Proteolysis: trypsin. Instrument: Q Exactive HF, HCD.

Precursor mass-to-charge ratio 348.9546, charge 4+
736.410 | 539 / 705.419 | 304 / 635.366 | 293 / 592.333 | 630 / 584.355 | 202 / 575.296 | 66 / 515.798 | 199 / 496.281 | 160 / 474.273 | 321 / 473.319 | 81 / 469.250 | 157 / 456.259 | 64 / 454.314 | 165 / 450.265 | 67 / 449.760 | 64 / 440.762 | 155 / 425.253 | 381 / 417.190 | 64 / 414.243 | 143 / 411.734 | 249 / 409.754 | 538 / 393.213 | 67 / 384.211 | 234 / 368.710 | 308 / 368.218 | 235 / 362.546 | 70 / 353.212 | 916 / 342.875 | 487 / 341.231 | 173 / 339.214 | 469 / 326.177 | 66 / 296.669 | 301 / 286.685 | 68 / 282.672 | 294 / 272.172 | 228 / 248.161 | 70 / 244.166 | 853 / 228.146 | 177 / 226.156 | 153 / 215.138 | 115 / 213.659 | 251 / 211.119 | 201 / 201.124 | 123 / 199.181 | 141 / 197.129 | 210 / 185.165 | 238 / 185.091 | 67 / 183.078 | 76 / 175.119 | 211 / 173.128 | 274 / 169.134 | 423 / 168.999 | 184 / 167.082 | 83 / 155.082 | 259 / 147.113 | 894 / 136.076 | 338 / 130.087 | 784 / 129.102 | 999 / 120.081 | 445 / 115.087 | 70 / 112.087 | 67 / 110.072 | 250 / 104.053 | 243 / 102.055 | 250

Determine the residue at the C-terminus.
K, lysine.

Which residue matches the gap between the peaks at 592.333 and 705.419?
They sit 113.086 apart, and that matches leucine or isoleucine (L/I) (residue mass 113.084).

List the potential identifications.
1) ALRNHLLETTPK (prob. 99%)

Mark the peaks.
| m/z | ion |
|---|---|
| 129.102 | y1-H2O |
| 353.212 | b6++ |
| 147.113 | y1 |
| 244.166 | y2 |
| 130.087 | y1-NH3 |
| 592.333 | b5 |
| 409.754 | b7++ |
| 474.273 | b8++ |
| 705.419 | b6 |
| 296.669 | b5++ |
| 102.055 | E immonium |
| 110.072 | H immonium |
| 515.798 | b9-H2O++ |
| 341.231 | b3 |
| 226.156 | y2-H2O |
| 112.087 | R-NH3 immonium |

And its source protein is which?
Serine/threonine-protein kinase TAO1 (Taok1, Q5F2E8), residues 739 to 750.

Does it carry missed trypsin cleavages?
Missed cleavages: 1; C-terminal to R3.

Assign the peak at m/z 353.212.
The peak at m/z 353.212 is the ion b6++, which here means the first 6 residues (ALRNHL), charge 2+.